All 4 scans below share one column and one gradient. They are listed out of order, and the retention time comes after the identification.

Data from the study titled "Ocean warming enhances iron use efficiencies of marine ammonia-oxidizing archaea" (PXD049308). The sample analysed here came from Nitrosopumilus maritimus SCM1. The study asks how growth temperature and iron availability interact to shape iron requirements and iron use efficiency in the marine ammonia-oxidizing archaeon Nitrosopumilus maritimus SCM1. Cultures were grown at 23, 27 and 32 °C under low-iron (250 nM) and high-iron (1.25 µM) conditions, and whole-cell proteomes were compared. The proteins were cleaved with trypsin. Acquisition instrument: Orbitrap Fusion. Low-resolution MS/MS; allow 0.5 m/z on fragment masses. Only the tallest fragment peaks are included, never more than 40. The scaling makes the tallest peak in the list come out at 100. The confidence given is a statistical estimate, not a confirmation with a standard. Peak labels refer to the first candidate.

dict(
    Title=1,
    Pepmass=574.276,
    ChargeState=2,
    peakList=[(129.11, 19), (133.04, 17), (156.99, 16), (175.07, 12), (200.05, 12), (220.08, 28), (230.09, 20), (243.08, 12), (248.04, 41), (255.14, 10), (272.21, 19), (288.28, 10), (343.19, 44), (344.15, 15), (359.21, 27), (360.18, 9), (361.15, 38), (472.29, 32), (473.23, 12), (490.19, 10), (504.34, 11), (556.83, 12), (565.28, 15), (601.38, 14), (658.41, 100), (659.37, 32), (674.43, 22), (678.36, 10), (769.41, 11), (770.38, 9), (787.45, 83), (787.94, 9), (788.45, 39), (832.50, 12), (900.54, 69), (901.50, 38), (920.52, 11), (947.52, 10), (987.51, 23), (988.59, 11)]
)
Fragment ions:
ion	m/z
a1	133.04
y1	175.07
a2	220.08
b2-H2O	230.09
b2	248.04
y2-NH3	255.14
y2	272.21
b3-H2O	343.19
y3	359.21
y3 isotope	360.18
b3	361.15
y4	472.29
y4 isotope	473.23
b4	490.19
precursor-H2O^2+	565.28
y5	601.38
y6	658.41
y6 isotope	659.37
y7-H2O	769.41
y7	787.45
y8	900.54
y8 isotope	901.50
y9	987.51
y9 isotope	988.59
Rank 1: C[Carbamidomethyl]SLEGEISPR
Probability correct: 0.99
Other candidates: nothing close
Elution time: 14.4 minutes

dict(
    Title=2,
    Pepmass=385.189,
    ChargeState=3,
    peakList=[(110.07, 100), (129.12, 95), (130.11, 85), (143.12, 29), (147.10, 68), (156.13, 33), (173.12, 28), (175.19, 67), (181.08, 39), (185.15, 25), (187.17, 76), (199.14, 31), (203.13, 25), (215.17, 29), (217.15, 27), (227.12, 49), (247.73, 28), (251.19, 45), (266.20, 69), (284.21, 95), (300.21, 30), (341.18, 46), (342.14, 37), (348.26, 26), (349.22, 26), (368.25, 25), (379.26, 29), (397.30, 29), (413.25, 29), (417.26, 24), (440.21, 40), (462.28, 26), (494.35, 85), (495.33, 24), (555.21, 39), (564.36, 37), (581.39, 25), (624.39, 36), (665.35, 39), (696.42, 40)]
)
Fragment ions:
ion	m/z
imm H	110.07
y1-H2O	129.12
y1	147.10
y4^2+	247.73
y2-H2O or y7^3+	266.20
y2	284.21
b3-H2O	341.18
y3	397.30
b4-H2O	440.21
y4	494.35
y4 isotope	495.33
y5	581.39
y6	696.42
Rank 1: QDDVDSPIHK
Probability correct: 0.99
Other candidates: nothing close
Elution time: 6.2 minutes

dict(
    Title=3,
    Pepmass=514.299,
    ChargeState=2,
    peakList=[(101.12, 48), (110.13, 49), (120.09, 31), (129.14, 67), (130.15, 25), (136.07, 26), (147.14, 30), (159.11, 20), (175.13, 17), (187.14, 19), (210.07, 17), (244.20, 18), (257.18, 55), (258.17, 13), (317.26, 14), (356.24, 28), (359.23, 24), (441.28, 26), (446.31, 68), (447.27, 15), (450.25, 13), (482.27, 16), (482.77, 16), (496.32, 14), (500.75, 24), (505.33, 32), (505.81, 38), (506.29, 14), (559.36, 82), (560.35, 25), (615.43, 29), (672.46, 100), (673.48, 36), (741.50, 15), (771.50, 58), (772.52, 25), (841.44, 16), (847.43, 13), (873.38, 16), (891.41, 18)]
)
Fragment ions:
ion	m/z
a2	101.12
b2	129.14
y1	175.13
y2-H2O	244.20
b3	257.18
b4	356.24
y3	359.23
a5 or y8-H2O^2+	441.28
y4	446.31
y4 isotope	447.27
y8^2+	450.25
precursor-H2O^2+	505.33
y5	559.36
y5 isotope	560.35
y6	672.46
y6 isotope	673.48
y7	771.50
y7 isotope	772.52
Rank 1: GAQVLLSPSR
Probability correct: 0.99
Other candidates: nothing close
Elution time: 13.3 minutes

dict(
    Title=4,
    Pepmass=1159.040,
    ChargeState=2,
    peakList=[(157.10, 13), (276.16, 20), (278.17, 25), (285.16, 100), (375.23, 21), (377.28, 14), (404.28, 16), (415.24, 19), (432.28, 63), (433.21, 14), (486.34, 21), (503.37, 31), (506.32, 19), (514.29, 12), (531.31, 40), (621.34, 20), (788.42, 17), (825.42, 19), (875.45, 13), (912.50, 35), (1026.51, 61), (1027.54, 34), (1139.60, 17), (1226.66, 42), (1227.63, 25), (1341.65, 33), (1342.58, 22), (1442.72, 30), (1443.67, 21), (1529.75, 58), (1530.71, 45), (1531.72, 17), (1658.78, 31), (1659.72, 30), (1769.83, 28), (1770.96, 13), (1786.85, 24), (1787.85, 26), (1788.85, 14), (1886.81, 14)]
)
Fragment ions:
ion	m/z
b2	157.10
y2	278.17
b3	285.16
y3	377.28
a4	404.28
b4-NH3	415.24
b4	432.28
b4 isotope	433.21
a5	503.37
y4	506.32
b5-NH3	514.29
b5	531.31
y5	621.34
b7	788.42
y7	825.42
b8	875.45
y8	912.50
y9	1026.51
y9 isotope	1027.54
y10	1139.60
y11	1226.66
y11 isotope	1227.63
y12	1341.65
y12 isotope	1342.58
y13	1442.72
y13 isotope	1443.67
y14	1529.75
y14 isotope	1530.71
y15	1658.78
y15 isotope	1659.72
y16-NH3	1769.83
y16-NH3 isotope	1770.96
y16	1786.85
y16 isotope	1787.85
Rank 1: GVQFVQESTDSINSGFDEVMK
Probability correct: 0.99
Other candidates: nothing close
Elution time: 40.5 minutes